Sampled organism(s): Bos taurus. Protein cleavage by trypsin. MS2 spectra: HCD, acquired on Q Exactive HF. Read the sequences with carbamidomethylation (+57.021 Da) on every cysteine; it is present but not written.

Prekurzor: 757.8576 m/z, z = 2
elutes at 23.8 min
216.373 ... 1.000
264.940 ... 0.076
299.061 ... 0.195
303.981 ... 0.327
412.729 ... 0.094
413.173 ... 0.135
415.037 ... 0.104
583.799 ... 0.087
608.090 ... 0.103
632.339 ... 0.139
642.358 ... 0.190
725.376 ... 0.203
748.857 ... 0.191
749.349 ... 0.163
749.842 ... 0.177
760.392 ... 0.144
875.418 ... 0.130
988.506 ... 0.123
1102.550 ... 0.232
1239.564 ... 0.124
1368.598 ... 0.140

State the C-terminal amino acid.
Lysine (K)

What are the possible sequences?
GPEENLDQAREEK
Assignment confidence: almost certain

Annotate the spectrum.
y(5) (632.339); y(6) (760.392); y(7) (875.418); y(8) (988.506); y(9) (1102.550); b(4) (413.173); b(11) (1239.564); b(12) (1368.598); precursor-18^2 (748.857); precursor-17^2 (749.349)